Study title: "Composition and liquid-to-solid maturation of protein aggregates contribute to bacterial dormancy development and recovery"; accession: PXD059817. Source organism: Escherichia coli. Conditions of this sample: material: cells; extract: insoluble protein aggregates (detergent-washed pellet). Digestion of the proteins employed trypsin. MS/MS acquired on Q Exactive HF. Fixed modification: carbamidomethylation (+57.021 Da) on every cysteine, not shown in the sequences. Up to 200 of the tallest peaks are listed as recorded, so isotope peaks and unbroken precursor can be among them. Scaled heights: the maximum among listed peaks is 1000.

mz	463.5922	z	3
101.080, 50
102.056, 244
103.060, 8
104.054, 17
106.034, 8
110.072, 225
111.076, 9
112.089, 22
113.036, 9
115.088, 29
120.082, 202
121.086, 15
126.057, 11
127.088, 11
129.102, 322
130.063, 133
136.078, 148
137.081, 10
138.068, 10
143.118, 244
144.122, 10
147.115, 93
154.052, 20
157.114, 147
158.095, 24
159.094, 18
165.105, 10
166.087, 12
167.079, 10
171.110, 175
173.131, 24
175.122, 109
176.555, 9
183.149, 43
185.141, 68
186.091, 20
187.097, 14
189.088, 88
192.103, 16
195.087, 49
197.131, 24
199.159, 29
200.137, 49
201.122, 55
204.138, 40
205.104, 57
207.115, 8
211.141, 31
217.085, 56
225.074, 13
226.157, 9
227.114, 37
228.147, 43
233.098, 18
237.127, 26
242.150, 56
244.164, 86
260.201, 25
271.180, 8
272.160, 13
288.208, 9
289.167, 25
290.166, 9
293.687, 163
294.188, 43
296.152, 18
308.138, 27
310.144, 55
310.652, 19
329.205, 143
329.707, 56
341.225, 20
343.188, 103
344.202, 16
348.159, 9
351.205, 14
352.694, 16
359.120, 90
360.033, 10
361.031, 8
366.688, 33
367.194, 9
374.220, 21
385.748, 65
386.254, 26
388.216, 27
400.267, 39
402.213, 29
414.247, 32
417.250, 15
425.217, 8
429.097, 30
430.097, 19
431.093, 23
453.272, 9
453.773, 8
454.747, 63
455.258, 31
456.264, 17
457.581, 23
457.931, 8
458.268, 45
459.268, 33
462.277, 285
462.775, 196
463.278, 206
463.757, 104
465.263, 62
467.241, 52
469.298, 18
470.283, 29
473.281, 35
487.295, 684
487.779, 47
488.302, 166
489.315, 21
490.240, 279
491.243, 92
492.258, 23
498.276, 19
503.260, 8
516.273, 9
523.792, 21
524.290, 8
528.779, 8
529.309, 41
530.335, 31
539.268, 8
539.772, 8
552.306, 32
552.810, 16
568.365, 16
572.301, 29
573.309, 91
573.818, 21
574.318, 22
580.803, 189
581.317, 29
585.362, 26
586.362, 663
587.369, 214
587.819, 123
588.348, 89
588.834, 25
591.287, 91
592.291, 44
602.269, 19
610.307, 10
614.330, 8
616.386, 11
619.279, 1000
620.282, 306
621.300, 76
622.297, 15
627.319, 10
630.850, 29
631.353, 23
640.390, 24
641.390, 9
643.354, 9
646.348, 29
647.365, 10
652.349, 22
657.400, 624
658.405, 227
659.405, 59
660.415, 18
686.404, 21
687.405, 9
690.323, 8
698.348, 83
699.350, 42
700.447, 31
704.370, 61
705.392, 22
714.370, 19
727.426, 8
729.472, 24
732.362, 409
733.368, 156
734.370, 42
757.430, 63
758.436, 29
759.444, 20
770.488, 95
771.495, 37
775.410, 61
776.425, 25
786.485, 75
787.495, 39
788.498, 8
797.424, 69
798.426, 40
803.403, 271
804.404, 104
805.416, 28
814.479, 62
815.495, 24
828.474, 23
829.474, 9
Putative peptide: REGFELAVSRPK (prob. 99%)
Calculated mass: 1387.7572 Da
Precursor mass error: -1.7 ppm
Explained intensity: 56%
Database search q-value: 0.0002
Taxon: Escherichia coli
Observed mass: 1387.755 Da
Order taken from the database: R1-E2
Peak assignments:
147.115 y(1)+ +K
244.164 y(2)+ +P
400.267 y(3)+ +R
487.295 y(4)+ +S
586.362 y(5)+ +V
293.687 y(5)++
657.400 y(6)+ +A
329.205 y(6)++
770.488 y(7)+ +L
385.748 y(7)++
523.792 y(9)++ +FE
552.306 y(10)++ +G
490.240 b(4)+
619.279 b(5)+ +E
310.144 b(5)++
732.362 b(6)+ +L
366.688 b(6)++
803.403 b(7)+ +A
402.213 b(7)++
573.309 b(10)++ +VSR
129.102 y(1)-H2O+
226.157 y(2)-H2O+
568.365 y(5)-H2O+
640.390 y(6)-NH3+
591.287 a(5)+
704.370 a(6)+
775.410 a(7)+
457.581 precursor-H2O+++
414.247 AVSR internal
102.056 immonium E
120.082 immonium F
103.060 immonium E isotope
121.086 immonium F isotope
294.188 y(5)++ isotope
329.707 y(6)++ isotope
488.302 y(4)+ isotope
491.243 b(4)+ isotope
524.290 y(9)++ isotope
552.810 y(10)++ isotope
587.369 y(5)+ isotope
592.291 a(5)+ isotope
620.282 b(5)+ isotope
641.390 y(6)-NH3+ isotope
658.405 y(6)+ isotope
659.405 y(6)+ 2nd isotope
733.368 b(6)+ isotope
734.370 b(6)+ 2nd isotope
771.495 y(7)+ isotope
804.404 b(7)+ isotope